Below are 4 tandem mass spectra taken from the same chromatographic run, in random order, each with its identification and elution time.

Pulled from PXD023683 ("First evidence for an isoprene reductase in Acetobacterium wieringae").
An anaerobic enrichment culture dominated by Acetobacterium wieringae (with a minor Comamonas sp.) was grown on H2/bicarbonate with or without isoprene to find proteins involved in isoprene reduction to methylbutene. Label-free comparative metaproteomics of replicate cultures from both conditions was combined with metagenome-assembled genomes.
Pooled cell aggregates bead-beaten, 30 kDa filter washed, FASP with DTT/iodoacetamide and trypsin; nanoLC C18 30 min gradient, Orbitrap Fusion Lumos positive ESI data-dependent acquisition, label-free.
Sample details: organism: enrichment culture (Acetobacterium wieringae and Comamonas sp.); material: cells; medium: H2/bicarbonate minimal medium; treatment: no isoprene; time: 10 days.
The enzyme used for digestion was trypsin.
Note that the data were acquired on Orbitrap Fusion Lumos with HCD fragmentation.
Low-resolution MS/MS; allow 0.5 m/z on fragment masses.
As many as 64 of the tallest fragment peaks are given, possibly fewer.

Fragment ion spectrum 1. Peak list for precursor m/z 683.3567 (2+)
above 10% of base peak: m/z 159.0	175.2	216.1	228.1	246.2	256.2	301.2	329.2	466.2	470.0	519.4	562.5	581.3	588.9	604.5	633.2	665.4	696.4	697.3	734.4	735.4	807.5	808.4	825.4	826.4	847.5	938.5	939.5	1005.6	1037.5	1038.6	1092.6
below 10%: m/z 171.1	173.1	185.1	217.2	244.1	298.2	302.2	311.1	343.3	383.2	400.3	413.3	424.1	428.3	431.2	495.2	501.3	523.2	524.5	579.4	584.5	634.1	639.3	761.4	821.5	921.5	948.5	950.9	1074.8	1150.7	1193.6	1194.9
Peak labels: 734.4: y7, 847.5: y8, 562.5: y5, 1005.6: y10, 228.1: y2-H2O, 519.4: b6, 256.2: b3-H2O, 1092.6: y11, 633.2: y6, 735.4: y7 M+1, 246.2: a3 or y2, 431.2: y4, 501.3: b6-H2O, 173.1: b2, 1193.6: y12, 343.3: b4-H2O, 948.5: y9, 413.3: y4-H2O, 400.3: b5-H2O
Proposed peptide: ATTSGTITAMNAVK
Confidence: 0.99
Recorded at 28.7 min

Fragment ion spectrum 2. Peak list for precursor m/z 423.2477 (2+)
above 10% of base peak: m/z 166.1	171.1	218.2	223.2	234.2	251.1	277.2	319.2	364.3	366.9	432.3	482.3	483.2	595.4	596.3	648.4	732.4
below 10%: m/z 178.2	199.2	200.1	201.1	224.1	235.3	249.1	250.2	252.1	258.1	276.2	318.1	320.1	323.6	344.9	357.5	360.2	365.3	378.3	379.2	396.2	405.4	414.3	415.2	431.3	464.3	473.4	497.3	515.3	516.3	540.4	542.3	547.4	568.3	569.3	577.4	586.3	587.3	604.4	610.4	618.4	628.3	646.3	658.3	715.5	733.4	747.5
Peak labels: 366.9: y6++, 251.1: b2, 595.4: y5, 482.3: y4, 223.2: a2, 596.3: y5 M+1, 319.2: y3, 364.3: b3, 218.2: y2, 234.2: b2-NH3, 732.4: y6, 483.2: y4 M+1, 414.3: prec-H2O++, 733.4: y6 M+1, 464.3: y4-H2O, 610.4: b5-H2O, 577.4: y5-H2O, 200.1: y2-H2O, 628.3: b5
Proposed peptide: IHIYTAK
Confidence: 0.99
Recorded at 24.8 min

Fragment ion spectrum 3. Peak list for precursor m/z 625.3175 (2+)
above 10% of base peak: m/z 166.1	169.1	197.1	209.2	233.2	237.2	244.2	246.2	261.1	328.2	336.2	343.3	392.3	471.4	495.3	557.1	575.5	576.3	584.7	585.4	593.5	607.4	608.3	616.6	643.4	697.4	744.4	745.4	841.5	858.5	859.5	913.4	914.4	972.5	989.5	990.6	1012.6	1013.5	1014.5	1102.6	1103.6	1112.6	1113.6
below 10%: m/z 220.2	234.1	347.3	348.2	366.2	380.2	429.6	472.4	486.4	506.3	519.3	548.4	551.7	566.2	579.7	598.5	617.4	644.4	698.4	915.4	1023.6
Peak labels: 989.5: y9, 233.2: a2, 858.5: y8, 261.1: b2, 990.6: y9 M+1, 471.4: y4, 744.4: y7, 607.4: b5, 343.3: y3, 392.3: b3, 859.5: y8 M+1, 643.4: y6, 616.6: prec-H2O++, 1102.6: y10, 841.5: y8-NH3, 972.5: y9-NH3, 495.3: y9++, 745.4: y7 M+1, 608.3: b5 M+1, 246.2: y2, 644.4: y6 M+1, 472.4: y4 M+1, 551.7: y10++, 506.3: b4, 486.4: y9-H2O++
Proposed peptide: M[Oxidation]LMNTGDKPVK
Confidence: 0.99
Recorded at 23.6 min

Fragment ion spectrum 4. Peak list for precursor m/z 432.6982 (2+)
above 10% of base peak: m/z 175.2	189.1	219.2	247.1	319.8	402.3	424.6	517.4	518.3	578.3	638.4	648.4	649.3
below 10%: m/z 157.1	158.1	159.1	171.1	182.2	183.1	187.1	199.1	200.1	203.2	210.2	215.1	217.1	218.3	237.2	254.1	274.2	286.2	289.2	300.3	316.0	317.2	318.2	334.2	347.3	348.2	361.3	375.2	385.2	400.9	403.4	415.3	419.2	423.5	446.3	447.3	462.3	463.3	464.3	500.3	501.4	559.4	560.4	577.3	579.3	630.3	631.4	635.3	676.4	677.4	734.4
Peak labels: 648.4: y5, 517.4: y4, 402.3: y3, 424.6: prec-NH3++, 189.1: a2, 649.3: y5 M+1, 518.3: y4 M+1, 175.2: y1, 348.2: b3, 217.1: b2, 463.3: b4, 631.4: y5-NH3, 403.4: y3 M+1, 385.2: y3-NH3, 630.3: y5-H2O, 500.3: y4-NH3, 274.2: y2, 199.1: b2-H2O
Proposed peptide: DTMDQVR
Confidence: 0.99
Recorded at 22.9 min